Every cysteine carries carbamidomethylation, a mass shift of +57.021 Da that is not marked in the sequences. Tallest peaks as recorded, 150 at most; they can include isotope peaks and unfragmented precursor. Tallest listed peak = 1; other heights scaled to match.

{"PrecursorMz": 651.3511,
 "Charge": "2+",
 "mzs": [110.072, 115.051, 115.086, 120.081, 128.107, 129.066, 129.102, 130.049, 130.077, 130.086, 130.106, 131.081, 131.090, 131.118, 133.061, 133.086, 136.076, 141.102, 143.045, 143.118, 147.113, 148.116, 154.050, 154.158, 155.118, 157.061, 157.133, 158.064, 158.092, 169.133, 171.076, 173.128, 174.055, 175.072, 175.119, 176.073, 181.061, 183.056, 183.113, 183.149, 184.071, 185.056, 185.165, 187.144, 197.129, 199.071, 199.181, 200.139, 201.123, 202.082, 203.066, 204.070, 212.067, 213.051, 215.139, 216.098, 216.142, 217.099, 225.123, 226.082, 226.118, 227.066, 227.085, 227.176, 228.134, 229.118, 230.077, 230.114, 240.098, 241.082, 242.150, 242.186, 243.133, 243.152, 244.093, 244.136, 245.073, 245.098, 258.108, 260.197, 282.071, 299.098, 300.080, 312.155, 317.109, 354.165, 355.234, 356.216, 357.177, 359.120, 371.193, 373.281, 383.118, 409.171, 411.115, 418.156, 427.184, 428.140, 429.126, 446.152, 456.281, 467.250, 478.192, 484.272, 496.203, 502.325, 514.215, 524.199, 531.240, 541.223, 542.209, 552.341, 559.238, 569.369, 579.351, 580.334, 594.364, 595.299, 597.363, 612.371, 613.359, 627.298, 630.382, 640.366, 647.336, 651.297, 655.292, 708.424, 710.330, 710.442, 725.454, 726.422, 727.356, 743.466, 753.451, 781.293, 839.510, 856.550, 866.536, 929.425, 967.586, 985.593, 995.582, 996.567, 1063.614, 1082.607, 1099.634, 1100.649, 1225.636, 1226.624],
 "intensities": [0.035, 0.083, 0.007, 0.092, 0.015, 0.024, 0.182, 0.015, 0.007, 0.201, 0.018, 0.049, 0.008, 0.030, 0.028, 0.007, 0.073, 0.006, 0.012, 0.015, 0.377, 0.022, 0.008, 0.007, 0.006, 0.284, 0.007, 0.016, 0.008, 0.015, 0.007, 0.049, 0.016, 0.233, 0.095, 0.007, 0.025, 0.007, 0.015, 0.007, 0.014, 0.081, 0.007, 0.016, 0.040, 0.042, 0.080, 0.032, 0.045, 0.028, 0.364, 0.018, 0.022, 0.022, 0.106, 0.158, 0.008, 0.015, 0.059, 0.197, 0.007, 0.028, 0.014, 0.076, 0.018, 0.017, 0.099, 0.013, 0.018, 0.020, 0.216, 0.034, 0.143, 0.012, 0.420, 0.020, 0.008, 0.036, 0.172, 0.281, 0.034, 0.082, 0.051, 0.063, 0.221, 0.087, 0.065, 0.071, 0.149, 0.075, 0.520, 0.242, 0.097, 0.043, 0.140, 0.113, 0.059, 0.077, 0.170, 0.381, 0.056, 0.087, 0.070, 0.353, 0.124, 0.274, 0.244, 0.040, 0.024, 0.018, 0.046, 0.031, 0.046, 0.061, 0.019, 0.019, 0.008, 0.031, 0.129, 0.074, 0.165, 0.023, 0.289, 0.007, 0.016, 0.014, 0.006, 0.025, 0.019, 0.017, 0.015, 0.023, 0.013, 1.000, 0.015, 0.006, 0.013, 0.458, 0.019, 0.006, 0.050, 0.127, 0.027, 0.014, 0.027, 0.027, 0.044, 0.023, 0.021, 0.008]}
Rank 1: SDNEILQELLK (confidence 99%)
Chemical formula: C56H96N14O21 | Monoisotopic mass: 1300.6874 Da | Cleavages seen: 9 of 10 | Neutral mass: 1300.688 Da | Order taken from the database: S1-D2
Interpreted peaks: 147.113 = y1+, 260.197 = y2+, 373.281 = y3+, 502.325 = y4+, 630.382 = y5+, 743.466 = y6+, 856.550 = y7+, 985.593 = y8+, 1099.634 = y9+, 203.066 = b2+, 317.109 = b3+, 446.152 = b4+, 559.238 = b5+, 929.425 = b8+, 129.102 = y1-H2O+, 130.086 = y1-NH3+, 242.186 = y2-H2O+, 612.371 = y5-H2O+, 613.359 = y5-NH3+, 725.454 = y6-H2O+, 967.586 = y8-H2O+, 1082.607 = y9-NH3+, 185.056 = b2-H2O+, 299.098 = b3-H2O+, 300.080 = b3-NH3+, 428.140 = b4-H2O+, 429.126 = b4-NH3+, 541.223 = b5-H2O+, 542.209 = b5-NH3+, 655.292 = b6-NH3+, 175.072 = a2+, 418.156 = a4+, 531.240 = a5+, 199.181 = int. IL-CO, 202.082 = int. DN-CO, 215.139 = int. EI-CO, 216.098 = int. NE-CO, 225.123 = int. EI-H2O, 226.082 = int. NE-H2O, 227.176 = int. IL, 230.077 = int. DN, 230.114 = int. QE-CO, 240.098 = int. QE-H2O, 242.150 = int. LQ, 243.133 = int. EI, 244.093 = int. NE, 258.108 = int. QE, 355.234 = int. ILQ, 356.216 = int. EIL, 357.177 = int. NEI, 359.120 = int. DNE, 371.193 = int. LQE, 131.090 = y1-NH3+ iso1, 148.116 = y1+ iso1, 176.073 = a2+ iso1, 204.070 = b2+ iso1, 216.142 = int. EI-CO iso1, 217.099 = int. NE-CO iso1, 227.085 = int. NE-H2O iso1, 243.152 = int. LQ iso1, 244.136 = int. EI iso1, 245.098 = int. NE iso1

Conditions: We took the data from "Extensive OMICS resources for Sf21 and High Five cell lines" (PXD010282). Organisms in this study: Spodoptera frugiperda and Trichoplusia ni. Recorded for this sample: strain: Sf21; material: cells; extract: tryptic peptides, high pH reversed-phase prefractionated; method: MaxQuant Andromeda peak list, HCD FTMS. Proteins were subjected to digestion with trypsin. Multiply charged fragments may be listed at their singly charged m/z, since the data were charge-deconvoluted.